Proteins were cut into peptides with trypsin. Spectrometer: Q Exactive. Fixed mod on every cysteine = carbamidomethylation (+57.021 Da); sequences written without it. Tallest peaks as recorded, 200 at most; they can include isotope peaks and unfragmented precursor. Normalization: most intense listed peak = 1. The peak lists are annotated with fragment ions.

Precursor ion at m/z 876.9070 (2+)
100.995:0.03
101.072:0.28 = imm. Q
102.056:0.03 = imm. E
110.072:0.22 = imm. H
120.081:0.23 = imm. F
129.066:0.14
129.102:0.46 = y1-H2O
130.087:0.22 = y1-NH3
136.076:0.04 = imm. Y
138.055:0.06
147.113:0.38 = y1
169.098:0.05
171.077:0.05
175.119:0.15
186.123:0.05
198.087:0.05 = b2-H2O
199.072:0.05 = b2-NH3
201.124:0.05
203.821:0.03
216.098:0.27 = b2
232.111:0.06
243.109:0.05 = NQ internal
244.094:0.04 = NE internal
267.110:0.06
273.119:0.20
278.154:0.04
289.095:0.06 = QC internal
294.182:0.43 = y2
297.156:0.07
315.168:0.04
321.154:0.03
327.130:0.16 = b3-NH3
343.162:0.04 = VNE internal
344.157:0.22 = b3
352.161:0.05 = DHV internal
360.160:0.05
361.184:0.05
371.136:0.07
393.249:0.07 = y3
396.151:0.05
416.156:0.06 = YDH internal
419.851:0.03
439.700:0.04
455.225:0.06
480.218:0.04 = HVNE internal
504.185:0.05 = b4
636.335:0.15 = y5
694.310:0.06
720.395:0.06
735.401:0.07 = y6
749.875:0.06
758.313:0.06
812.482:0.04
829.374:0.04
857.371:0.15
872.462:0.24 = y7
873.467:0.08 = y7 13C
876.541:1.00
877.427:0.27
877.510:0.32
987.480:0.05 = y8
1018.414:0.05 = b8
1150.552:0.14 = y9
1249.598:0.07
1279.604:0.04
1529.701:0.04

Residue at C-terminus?
Lysine, K.

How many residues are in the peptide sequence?
14 residues in total.

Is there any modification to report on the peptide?
No, none to report.

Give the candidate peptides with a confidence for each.
TNQCVYDHVNEVFK [99%]

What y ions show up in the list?
y1, y2, y3, y5, y6, y7, y8 and y9.

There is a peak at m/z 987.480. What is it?
The peak at m/z 987.480 belongs to y8, i.e. the last 8 residues (DHVNEVFK), charge 1+.

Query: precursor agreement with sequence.
Against the calculated m/z of 876.9041, the error is +3.3 ppm.

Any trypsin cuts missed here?
Count: 0.